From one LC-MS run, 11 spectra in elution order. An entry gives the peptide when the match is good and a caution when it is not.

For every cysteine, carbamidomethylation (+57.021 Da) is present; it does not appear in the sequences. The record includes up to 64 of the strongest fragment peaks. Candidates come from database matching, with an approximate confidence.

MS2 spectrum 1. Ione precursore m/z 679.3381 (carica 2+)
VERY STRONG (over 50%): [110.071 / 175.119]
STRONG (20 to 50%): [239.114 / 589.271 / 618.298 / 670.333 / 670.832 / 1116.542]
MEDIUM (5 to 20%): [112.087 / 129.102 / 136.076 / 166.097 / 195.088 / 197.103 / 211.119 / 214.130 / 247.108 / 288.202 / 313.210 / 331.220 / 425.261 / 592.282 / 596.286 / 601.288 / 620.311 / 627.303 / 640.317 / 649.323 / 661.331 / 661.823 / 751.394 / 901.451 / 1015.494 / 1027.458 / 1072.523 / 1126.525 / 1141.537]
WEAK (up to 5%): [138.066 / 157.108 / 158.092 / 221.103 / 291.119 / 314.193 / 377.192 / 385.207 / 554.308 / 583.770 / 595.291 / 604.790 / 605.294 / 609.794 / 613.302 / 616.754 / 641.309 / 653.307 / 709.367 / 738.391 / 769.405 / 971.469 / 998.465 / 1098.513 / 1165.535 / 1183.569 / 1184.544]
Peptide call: GRYPDHSVDRR - probable, 95%
Elemental formula: C56H88N22O18; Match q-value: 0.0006; From protein: Scaffold attachment factor B1 (SAFB, Q15424)
Peak annotations: 110.071 = imm(H), 112.087 = imm(R-17), 136.076 = imm(Y), 157.108 = y1-18, 158.092 = y1-17, 175.119 = y1, 197.103 = b2-17, 214.130 = b2, 313.210 = y2-18, 314.193 = y2-17, 331.220 = y2, 377.192 = b3, 385.207 = y6^2, 583.770 = b10-17^2, 589.271 = b5, 592.282 = b10^2, 670.333 = precursor-18^2, 670.832 = precursor-17^2, 751.394 = y6-18, 769.405 = y6, 1027.458 = b9, 1183.569 = b10

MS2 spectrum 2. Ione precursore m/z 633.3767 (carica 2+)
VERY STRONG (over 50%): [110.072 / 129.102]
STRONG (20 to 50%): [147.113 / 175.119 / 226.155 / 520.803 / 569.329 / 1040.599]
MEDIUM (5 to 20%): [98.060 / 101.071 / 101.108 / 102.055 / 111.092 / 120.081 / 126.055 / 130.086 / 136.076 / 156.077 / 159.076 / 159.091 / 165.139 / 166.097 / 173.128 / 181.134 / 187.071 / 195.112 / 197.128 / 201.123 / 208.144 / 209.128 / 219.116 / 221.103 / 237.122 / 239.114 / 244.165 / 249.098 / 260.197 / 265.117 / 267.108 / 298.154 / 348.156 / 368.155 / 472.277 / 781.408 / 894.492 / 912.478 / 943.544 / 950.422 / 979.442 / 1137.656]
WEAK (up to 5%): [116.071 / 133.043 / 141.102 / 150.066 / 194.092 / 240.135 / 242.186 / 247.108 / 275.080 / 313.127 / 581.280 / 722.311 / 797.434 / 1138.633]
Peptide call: KPPPSKEELLK - secure, 99%
Elemental formula: C58H100N14O17; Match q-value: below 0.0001; From protein: Eukaryotic translation initiation factor 4 gamma 2 (EIF4G2, P78344)
Peak annotations: 101.108 = a1, 102.055 = imm(E), 129.102 = y1-18, 130.086 = y1-17, 147.113 = y1, 208.144 = b2-18, 209.128 = b2-17, 226.155 = b2, 242.186 = y2-18, 260.197 = y2, 472.277 = y8^2, 520.803 = y9^2, 569.329 = y10^2, 943.544 = y8, 1040.599 = y9, 1137.656 = y10

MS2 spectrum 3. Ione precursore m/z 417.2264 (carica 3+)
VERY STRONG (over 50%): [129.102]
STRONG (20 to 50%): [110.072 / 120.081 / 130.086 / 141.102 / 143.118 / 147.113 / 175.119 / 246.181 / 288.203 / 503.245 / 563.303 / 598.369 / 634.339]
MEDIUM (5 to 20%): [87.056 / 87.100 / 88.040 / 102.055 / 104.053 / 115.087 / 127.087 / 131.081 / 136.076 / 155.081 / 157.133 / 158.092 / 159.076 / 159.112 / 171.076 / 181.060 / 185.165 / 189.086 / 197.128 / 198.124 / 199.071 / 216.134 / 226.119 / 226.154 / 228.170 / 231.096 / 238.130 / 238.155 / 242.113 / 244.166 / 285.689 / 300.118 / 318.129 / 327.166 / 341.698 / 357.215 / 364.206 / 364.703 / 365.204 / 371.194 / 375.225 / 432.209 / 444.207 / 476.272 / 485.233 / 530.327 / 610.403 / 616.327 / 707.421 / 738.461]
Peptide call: SKESAIASTEVK - secure, 99%
Elemental formula: C52H92N14O21; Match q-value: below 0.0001; From protein: Histone deacetylase 5 (HDAC5, Q9UQL6)
Peak annotations: 102.055 = imm(E), 129.102 = y1-18, 130.086 = y1-17, 147.113 = y1, 198.124 = b2-18, 216.134 = b2, 228.170 = y2-18, 246.181 = y2, 300.118 = internal STE-18, 318.129 = internal STE, 327.166 = b3-18, 357.215 = y3-18, 375.225 = y3, 432.209 = b4, 476.272 = y4, 485.233 = b5-18, 503.245 = b5, 563.303 = y5, 616.327 = b6, 634.339 = y6

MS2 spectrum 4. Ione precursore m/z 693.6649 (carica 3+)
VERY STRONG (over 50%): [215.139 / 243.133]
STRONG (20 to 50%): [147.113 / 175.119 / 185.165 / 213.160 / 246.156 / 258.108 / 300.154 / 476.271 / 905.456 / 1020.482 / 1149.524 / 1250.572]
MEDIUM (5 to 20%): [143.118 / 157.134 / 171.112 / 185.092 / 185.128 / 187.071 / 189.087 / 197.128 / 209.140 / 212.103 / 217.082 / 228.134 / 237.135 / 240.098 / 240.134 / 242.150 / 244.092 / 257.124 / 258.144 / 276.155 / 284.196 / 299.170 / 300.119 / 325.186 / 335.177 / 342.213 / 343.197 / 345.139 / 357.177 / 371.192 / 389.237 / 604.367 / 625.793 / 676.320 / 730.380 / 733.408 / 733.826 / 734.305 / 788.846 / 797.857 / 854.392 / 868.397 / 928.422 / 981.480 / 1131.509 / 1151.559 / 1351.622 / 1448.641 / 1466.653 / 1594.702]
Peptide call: QTPKSWTPSMQSEQNTTK - uncertain, 55%
Peak annotations: 147.113 = y1, 212.103 = b2-18, 228.134 = b4^2, 299.170 = a3, 625.793 = y11^2, 676.320 = y12^2, 868.397 = y15-17^2, 1250.572 = y11, 1351.622 = y12

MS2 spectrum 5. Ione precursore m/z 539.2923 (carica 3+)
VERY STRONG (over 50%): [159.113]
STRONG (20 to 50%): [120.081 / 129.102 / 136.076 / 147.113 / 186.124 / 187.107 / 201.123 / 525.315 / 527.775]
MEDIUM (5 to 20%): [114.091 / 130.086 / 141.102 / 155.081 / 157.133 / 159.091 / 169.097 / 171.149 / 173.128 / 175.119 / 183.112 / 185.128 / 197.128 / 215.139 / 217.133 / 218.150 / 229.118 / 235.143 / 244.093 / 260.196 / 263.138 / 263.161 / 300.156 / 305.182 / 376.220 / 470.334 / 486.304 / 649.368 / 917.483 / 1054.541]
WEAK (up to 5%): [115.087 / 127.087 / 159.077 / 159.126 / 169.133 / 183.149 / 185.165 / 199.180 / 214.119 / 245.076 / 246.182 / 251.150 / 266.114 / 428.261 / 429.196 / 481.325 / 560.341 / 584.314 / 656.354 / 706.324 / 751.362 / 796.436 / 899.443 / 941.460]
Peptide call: SVVYIHGGGWALASAK - secure, 99%
Elemental formula: C75H114N20O20; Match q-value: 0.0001; From protein: Neutral cholesterol ester hydrolase 1 (NCEH1, Q6PIU2)
Peak annotations: 129.102 = y1-18, 130.086 = y1-17, 136.076 = imm(Y), 147.113 = y1, 157.133 = internal AL-28, 159.077 = internal AS, 159.091 = imm(W), 159.113 = a2, 169.097 = b2-18, 185.128 = internal AL, 187.107 = b2, 201.123 = y2-17, 218.150 = y2, 235.143 = internal VY-28, 251.150 = internal IH, 263.138 = internal VY, 305.182 = y3, 376.220 = y4, 527.775 = y11^2, 560.341 = y6, 584.314 = y12^2, 917.483 = y10, 1054.541 = y11

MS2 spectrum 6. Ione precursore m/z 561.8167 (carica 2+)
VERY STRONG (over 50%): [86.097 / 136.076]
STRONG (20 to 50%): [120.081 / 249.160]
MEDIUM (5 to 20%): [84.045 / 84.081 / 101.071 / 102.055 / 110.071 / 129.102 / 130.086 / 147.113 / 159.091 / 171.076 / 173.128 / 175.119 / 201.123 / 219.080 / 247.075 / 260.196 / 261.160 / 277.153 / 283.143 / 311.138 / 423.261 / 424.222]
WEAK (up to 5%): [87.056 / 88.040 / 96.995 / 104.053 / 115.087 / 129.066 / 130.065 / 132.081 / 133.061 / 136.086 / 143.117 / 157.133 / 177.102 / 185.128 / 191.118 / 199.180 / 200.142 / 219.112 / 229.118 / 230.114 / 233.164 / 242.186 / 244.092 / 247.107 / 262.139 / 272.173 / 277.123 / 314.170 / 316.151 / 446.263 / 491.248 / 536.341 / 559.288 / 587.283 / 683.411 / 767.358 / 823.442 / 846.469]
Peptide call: YLYFLYLK - secure, 99%
Elemental formula: C60H83N9O12; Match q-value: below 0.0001; From protein: Nucleolar protein 11 (NOL11, Q9H8H0)
Peak annotations: 84.081 = imm(K-17), 86.097 = imm(L/I), 120.081 = imm(F), 129.102 = y1-18, 130.086 = y1-17, 136.076 = imm(Y), 147.113 = y1, 233.164 = internal FL-28, 242.186 = y2-18, 249.160 = a2, 260.196 = y2, 261.160 = internal FL, 277.153 = b2, 283.143 = internal YF-28, 311.138 = internal YF, 423.261 = y3, 424.222 = internal LYF, 536.341 = y4, 559.288 = a4, 587.283 = b4, 683.411 = y5, 846.469 = y6

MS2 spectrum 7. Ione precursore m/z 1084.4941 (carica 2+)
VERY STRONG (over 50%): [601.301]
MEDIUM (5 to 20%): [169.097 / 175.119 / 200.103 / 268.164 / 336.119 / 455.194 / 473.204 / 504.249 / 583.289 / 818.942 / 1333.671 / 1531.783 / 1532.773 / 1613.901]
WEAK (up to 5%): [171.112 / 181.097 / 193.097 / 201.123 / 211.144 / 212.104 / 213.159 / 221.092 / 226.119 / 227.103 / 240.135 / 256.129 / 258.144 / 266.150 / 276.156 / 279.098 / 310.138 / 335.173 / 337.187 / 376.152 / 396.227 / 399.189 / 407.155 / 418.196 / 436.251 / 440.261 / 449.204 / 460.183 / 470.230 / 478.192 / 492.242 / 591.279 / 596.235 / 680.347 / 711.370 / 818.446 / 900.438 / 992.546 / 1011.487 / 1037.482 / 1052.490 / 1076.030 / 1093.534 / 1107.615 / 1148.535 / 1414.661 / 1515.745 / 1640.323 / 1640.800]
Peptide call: AAGYDLYSAYDYTIPPMEK - probable, 90%
Elemental formula: C100H142N20O32S; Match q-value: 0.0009; From protein: Deoxyuridine 5'-triphosphate nucleotidohydrolase, mitochondrial (DUT, P33316)
Peak annotations: 193.097 = internal GY-28, 200.103 = b3, 211.144 = internal IP, 221.092 = internal GY, 258.144 = y2-18, 276.156 = y2, 279.098 = internal YD, 336.119 = internal GYD, 407.155 = internal AGYD, 449.204 = internal GYDL, 455.194 = internal PPME, 460.183 = b5-18, 478.192 = b5, 504.249 = y4, 583.289 = y5-18, 591.279 = b6, 601.301 = y5, 1093.534 = y9, 1414.661 = y12

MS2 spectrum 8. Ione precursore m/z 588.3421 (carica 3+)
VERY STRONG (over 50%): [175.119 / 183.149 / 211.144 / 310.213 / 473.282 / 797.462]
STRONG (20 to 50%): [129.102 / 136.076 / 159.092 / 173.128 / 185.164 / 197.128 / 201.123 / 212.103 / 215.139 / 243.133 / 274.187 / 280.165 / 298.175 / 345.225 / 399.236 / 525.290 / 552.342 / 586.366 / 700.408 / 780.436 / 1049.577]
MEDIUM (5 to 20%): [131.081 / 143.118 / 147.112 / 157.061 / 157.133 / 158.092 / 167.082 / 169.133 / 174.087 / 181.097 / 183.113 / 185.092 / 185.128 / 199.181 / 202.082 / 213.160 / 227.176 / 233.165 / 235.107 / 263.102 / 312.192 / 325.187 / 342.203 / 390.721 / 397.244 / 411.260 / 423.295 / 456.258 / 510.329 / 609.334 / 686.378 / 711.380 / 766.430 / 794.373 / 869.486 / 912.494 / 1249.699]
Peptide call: no reliable match

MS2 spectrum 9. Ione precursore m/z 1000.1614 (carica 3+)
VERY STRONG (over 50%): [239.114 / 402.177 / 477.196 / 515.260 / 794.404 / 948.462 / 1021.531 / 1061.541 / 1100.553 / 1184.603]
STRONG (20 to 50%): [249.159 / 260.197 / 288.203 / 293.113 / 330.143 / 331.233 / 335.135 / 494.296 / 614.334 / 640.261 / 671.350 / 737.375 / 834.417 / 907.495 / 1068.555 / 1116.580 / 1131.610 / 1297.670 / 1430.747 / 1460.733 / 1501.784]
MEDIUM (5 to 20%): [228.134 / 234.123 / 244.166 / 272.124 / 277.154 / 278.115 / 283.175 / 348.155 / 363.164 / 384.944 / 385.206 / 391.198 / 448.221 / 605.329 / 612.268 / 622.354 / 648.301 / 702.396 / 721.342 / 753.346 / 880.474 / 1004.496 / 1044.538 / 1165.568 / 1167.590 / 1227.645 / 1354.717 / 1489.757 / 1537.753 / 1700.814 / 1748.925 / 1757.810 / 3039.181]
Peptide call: unidentified
Several fragments fit a peptide of similar m/z: THYIVGYNLPSYEYLYNLGDQYALK (3+), giving 239.114 = b2, 260.197 = y2, 331.233 = y3, 402.177 = b3, 494.296 = y4, 515.260 = b4, 614.334 = b5, 622.354 = y5, 671.350 = b6, 794.404 = y7, 834.417 = b7, 907.495 = y8, 948.462 = b8, 1021.531 = y9, 1061.541 = b9, 1297.670 = y11, 1460.733 = y12

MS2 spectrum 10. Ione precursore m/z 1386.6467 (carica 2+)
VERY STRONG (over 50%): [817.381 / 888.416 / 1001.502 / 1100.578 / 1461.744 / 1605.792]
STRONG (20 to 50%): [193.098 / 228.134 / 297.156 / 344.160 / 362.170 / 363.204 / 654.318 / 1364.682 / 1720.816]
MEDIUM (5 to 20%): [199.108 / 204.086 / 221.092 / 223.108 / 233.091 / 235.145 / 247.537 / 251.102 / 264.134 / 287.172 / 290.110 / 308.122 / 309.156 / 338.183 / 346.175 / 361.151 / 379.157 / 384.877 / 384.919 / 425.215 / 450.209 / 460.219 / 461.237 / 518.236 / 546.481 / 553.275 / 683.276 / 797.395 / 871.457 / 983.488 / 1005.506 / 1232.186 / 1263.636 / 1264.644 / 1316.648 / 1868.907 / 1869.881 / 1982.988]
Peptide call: unidentified

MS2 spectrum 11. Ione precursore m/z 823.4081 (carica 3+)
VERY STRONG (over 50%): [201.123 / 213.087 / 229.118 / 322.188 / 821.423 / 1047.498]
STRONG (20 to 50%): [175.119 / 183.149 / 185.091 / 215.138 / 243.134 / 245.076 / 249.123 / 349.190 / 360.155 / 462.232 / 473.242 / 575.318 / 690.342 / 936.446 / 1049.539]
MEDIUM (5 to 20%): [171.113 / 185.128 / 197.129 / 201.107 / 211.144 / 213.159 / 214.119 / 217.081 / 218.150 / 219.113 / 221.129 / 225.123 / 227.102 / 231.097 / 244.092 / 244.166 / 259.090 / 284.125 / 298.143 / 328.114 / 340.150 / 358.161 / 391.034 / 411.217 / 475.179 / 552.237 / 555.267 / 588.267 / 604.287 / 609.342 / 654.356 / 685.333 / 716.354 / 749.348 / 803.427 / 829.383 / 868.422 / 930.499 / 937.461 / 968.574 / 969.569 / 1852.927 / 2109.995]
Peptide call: unknown

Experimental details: Sample: Homo sapiens. Digested with trypsin. Run on Q Exactive, fragmented with HCD.